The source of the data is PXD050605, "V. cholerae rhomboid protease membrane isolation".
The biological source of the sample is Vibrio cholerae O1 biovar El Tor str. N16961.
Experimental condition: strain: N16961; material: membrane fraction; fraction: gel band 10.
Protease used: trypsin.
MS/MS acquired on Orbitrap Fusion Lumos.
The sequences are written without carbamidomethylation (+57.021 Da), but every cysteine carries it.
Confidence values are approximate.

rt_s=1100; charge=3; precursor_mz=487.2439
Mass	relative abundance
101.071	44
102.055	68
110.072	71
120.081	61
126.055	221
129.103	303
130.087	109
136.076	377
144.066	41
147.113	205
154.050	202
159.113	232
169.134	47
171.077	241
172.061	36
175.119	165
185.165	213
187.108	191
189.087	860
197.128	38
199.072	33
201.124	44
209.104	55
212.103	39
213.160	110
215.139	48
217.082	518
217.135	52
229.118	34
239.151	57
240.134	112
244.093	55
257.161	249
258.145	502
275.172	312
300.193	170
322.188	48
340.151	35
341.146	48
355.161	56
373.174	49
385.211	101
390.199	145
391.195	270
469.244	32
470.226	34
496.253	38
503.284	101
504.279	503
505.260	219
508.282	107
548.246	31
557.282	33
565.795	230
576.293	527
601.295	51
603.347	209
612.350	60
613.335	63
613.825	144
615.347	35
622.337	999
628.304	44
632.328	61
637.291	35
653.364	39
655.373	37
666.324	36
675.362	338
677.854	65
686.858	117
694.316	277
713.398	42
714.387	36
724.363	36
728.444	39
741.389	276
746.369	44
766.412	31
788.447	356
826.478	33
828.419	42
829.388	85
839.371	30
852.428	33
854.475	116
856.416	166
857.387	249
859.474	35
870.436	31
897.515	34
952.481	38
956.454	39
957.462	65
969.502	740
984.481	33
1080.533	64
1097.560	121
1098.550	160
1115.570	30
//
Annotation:
y1 +R: 175.12
y3 +TD: 391.20
y4 +L: 504.28
y5 +V: 603.35
y6 +Y: 766.41
b2 +AH: 209.10
b3 +L: 322.19
b6 +EDA: 637.29
b7 +G: 694.32
b8 +Y: 857.39
b9 +V: 956.45
y9-H2O 2+: 496.25
b5-H2O: 548.25
b8-H2O: 839.37
a7: 666.32
a8: 829.39
imm. E: 102.06
imm. H: 110.07
imm. Y: 136.08
Top candidate: AHLEDAGYVLTDR (99%)
Mods: none
Elemental formula: C63H98N18O22
Monoisotopic mass: 1458.7103 Da
Precursor mass error: -0.3 ppm
Explained intensity: 18%
Backbone bonds with an ion: 8 of 12
Protein: DNA (cytosine-5-)-methyltransferase (VC_A0198, Q9KMW8)
Measured neutral mass: 1458.710 Da
Residues the ladder does not order: A1-H2, E4-A6, T11-D12
Probably mixed in: SELDRLNELDQK/3 at m/z 487.25, with y1 147.11, b2 217.08, y2 275.17, y3 390.20, y4 503.28, b5 601.30, y5 632.33, y6 746.37, b7 828.42, b8 957.46